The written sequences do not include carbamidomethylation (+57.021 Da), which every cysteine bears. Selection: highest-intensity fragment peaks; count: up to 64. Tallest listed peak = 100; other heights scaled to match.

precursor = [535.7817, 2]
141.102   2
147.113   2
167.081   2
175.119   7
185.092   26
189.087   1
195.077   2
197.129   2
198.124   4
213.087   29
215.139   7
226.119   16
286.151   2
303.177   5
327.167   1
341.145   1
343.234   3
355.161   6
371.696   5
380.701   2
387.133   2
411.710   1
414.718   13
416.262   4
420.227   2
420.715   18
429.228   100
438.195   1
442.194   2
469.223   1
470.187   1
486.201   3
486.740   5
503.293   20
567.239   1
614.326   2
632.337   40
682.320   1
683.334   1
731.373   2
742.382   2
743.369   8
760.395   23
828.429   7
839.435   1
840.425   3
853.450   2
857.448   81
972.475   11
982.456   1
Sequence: EIPCEVPVK
Confidence: 90%
Backbone bonds with an ion: 4 of 8
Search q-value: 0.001
Species: Bos taurus
Order not shown by the fragments: E1-I2, C4-V6, P7-V8
Explained peaks: 147.113 -> y(1); 343.234 -> y(3); 731.373 -> y(6); 828.429 -> y(7); 414.718 -> y(7)++; 215.139 -> a(2)

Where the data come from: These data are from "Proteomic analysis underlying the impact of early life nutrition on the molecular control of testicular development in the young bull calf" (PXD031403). Biological source: Bos taurus. Sample details: material: testes parenchyma. Digestion protease: trypsin. Note that the data were acquired on Q Exactive with HCD fragmentation.